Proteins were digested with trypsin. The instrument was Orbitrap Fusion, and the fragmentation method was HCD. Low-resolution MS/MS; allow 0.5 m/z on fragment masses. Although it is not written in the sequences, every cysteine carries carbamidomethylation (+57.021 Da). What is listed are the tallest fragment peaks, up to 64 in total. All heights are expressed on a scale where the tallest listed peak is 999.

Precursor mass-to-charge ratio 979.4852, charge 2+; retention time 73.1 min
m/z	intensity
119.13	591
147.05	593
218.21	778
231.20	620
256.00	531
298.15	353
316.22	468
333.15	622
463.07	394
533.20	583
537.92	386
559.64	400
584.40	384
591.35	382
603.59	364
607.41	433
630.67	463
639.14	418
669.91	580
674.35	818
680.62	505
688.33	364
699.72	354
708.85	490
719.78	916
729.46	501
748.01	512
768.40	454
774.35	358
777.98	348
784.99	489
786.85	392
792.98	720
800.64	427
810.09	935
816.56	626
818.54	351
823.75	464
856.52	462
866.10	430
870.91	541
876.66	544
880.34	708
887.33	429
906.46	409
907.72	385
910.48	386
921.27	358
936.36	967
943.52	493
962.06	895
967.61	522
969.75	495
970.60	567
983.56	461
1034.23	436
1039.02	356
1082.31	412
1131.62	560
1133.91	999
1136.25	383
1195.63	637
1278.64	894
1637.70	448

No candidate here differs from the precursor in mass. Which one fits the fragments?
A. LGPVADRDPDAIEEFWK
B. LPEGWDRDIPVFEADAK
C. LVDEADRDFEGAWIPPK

Option: B; peptide: LPEGWDRDIPVFEADAK. Matches among the b and y ions: 4 for A, 15 for B and 3 for C.

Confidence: almost certain
Ion assignments: 147.05 = y_1, 218.21 = y_2, 333.15 = y_3, 533.20 = y_5, 688.33 = y_12++, 810.09 = y_14++, 970.60 = p-H2O++, 1278.64 = b_11